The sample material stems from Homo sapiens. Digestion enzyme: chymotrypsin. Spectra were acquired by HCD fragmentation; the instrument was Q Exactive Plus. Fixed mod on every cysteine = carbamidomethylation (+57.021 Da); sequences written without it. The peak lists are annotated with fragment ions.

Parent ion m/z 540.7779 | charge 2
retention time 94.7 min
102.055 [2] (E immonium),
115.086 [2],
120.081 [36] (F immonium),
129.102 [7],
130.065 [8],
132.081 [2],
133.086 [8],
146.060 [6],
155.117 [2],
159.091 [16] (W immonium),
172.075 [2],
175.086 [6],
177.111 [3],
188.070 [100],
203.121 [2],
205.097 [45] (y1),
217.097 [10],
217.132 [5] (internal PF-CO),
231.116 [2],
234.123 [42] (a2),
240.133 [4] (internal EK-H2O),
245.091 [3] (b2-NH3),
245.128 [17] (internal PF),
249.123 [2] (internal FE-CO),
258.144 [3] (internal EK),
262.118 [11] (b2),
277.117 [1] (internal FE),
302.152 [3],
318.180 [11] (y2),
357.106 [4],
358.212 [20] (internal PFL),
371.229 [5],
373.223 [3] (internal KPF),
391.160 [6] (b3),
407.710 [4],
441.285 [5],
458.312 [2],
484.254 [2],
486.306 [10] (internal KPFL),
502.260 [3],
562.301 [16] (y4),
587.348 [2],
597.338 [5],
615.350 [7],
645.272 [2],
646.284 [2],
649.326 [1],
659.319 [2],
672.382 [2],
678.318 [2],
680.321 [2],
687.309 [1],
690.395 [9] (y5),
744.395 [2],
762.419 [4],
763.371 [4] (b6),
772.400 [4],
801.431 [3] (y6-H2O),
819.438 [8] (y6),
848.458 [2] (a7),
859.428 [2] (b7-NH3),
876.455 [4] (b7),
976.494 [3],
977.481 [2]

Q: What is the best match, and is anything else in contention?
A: NFEKPFLW, very strong

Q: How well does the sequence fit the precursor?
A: The deviation from the calculated m/z of 540.7793 is -2.6 ppm.

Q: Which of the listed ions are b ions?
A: b2, b3, b6 and b7.